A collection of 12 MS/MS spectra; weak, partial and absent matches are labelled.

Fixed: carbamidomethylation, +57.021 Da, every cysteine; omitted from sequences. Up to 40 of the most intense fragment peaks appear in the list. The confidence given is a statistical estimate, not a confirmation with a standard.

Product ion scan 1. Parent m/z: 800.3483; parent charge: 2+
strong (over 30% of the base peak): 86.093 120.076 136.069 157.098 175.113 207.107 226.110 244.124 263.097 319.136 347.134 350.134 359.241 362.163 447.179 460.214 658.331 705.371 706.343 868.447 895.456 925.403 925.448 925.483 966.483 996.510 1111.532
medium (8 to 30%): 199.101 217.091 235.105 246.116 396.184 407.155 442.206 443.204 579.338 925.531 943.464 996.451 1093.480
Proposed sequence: VGSFDAGYGS(ph)GYLAR (very likely, 90%)
Theoretical neutral mass: 1598.6766 Da
Ions assigned: 157.098: b2 | 350.134: internal SFD | 359.241: y3 | 407.155: internal GSFD | 705.371: y7-H3PO4 | 868.447: y8-H3PO4 | 925.448: y9-H3PO4 | 1111.532: y11-H3PO4

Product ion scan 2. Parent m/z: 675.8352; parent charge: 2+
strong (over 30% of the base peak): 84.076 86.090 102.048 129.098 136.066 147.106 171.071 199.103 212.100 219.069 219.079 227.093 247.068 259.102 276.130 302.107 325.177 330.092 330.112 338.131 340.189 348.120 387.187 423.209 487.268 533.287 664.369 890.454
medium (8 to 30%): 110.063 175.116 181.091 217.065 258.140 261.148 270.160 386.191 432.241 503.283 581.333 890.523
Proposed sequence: DMTIPELFQEK (very likely, 90%)
Theoretical neutral mass: 1349.6537 Da
Ions assigned: 219.079: a2 | 258.140: y2-H2O | 330.112: b3-H2O | 340.189: internal IPE | 348.120: b3 | 387.187: y3-NH3 | 664.369: y5 | 890.454: y7

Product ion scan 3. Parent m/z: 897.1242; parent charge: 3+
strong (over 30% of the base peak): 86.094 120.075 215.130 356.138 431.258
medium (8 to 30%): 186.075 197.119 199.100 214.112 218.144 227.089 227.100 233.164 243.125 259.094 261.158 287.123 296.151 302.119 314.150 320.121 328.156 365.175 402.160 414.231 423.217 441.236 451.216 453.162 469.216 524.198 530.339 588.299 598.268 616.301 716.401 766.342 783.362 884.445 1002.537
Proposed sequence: EIANPEEIFLVVDSMTGQDAVNVAK (toss-up, 60%); or something unlisted (toss-up, 40%)
Ions assigned: 414.231: y4-NH3 | 431.258: y4 | 530.339: y5 | 616.301: internal PEEIF | 716.401: y7 | 766.342: b7-NH3 | 783.362: b7 | 884.445: y9-NH3 | 1002.537: y10

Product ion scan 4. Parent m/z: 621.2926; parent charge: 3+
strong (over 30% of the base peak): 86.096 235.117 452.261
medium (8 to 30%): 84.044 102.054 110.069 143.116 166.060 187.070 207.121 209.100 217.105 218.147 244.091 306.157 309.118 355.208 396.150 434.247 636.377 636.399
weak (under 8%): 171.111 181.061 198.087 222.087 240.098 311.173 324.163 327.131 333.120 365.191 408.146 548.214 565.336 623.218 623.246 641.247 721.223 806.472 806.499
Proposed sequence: ES(ph)QSSTGIGEGIAIPHAK (long shot, 25%); or ESQS(ph)STGIGEGIAIPHAK (long shot, 25%); or ESQSS(ph)TGIGEGIAIPHAK (long shot, 25%); or ESQSST(ph)GIGEGIAIPHAK (long shot, 15%)
Too few site-determining ions to place the modification firmly.
Ions assigned for the first candidate: 84.044: immonium E-H2O | 86.096: immonium L/I | 102.054: a1 | 110.069: immonium H | 218.147: y2 | 244.091: internal GEG | 327.131: b3-H3PO4 | 355.208: y3 | 434.247: y4-H2O | 452.261: y4 | 565.336: y5 | 636.377: y6 | 806.499: y8

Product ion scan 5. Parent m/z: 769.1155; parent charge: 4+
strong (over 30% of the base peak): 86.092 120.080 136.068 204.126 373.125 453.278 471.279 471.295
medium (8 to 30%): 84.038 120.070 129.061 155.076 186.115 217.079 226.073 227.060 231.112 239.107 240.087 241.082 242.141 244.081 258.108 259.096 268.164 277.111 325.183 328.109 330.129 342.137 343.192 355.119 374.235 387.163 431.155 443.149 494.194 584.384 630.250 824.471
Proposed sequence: YSNEEASSIIQQFEDQFSEQEIPGIGK (toss-up, 60%); or something unlisted (toss-up, 40%)
Ions assigned: 120.080: immonium F | 374.235: y4 | 471.295: y5 | 494.194: b4 | 584.384: y6

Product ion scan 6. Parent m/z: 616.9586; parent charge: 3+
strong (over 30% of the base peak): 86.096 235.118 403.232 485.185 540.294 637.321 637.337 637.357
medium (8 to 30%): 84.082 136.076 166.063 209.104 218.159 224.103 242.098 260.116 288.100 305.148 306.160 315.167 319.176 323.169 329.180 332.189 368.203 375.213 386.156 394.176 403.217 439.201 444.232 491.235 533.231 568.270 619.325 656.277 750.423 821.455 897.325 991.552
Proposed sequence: M(ox)S(ph)ATNIGSGIAIPHANAK (likely, 65%); or M(ox)SATNIGS(ph)GIAIPHANAK (long shot, 15%); or M(ox)SAT(ph)NIGSGIAIPHANAK (long shot, 10%)
Too few site-determining ions to place the modification firmly.
Ions assigned for the first candidate: 84.082: immonium K-NH3 | 86.096: immonium L/I | 288.100: b3-H3PO4 | 315.167: y3-NH3 | 319.176: y6^2+ | 329.180: internal TNI | 332.189: y3 | 403.232: y4 | 491.235: internal PHANA | 540.294: y5 | 637.337: y6 | 750.423: y7 | 821.455: y8 | 897.325: b9-H2O | 991.552: y10

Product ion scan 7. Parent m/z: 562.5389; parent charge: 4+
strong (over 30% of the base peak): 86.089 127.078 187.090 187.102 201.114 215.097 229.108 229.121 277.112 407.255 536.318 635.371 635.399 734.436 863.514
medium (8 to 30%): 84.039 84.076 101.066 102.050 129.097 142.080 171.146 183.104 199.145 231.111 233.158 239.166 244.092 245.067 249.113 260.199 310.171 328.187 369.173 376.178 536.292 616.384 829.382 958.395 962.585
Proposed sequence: DVAGADEEKQELVEVVEFLK (toss-up, 60%); or something unlisted (toss-up, 40%)
Ions assigned: 260.199: y2 | 536.318: y4 | 635.371: y5 | 734.436: y6

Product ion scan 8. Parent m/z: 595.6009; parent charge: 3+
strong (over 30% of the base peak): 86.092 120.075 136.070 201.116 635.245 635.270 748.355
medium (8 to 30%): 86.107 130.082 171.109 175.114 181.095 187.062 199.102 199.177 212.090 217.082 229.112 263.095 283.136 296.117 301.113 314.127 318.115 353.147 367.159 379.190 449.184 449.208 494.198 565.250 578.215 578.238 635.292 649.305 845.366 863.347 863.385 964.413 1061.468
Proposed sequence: GGYFDLAPTDLGENCR (very likely, 90%)
Theoretical neutral mass: 1783.7835 Da
Ions assigned: 301.113: internal GEN | 449.184: y3 | 578.238: y4 | 635.245: y5 | 635.292: b6-H2O | 748.355: y6 | 845.366: y7-H2O | 964.413: y8 | 1061.468: y9

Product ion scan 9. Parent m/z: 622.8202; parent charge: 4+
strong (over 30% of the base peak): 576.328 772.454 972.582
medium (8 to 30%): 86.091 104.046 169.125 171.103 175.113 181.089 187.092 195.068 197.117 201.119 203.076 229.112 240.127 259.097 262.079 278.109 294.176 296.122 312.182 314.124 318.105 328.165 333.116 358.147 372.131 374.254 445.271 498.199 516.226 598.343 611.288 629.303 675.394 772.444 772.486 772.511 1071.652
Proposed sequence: MADPTIVEEVM(ox)NAVSIPVMAKAR (very likely, 90%)
Theoretical neutral mass: 2487.2535 Da
Ions assigned: 374.254: y3 | 498.199: b5-H2O | 516.226: b5 | 576.328: y5 | 598.343: internal PVMAKA | 611.288: b6-H2O | 629.303: b6 | 675.394: y6 | 772.454: y7 | 972.582: y9 | 1071.652: y10

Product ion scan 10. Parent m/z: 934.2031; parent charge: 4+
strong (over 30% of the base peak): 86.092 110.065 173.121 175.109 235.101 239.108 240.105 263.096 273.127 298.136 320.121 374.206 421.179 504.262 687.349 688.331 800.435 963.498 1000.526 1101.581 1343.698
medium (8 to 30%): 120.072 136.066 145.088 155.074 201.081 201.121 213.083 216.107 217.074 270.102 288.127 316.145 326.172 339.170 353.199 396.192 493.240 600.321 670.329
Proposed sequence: unidentified

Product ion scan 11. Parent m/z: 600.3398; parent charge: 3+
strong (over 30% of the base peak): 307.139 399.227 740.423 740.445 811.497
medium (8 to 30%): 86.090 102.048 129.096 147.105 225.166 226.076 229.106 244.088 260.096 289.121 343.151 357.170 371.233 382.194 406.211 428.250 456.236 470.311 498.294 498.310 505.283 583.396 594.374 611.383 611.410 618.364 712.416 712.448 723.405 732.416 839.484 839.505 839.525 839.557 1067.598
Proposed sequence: RLEVIEVVENLVVCK (near certain, 99%)
Theoretical neutral mass: 1798.0023 Da
Ions assigned: 307.139: y2 | 371.233: a3 | 406.211: y3 | 470.311: a4 | 498.310: b4 | 505.283: y4 | 583.396: a5 | 611.383: b5 | 618.364: y5 | 723.405: b6-NH3 | 732.416: y6 | 740.423: b6 | 839.505: b7 | 1067.598: b9

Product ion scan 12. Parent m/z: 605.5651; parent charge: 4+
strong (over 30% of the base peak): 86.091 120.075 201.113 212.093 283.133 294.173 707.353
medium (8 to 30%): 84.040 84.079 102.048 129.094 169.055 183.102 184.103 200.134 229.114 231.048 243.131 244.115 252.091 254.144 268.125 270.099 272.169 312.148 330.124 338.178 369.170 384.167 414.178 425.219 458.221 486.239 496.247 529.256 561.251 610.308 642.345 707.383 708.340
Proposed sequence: AKDDVIEVEGTIVETLPNAMFK (toss-up, 60%); or something unlisted (toss-up, 40%)
Ions assigned: 425.219: y3 | 529.256: b5 | 610.308: y5 | 642.345: b6 | 707.353: y6

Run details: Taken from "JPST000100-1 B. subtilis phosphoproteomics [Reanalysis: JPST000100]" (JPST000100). The sample was prepared from Bacillus subtilis. Recorded for this sample: extract: phosphopeptide enrichment. For digestion, trypsin was used. For these measurements the instrument was TripleTOF 5600.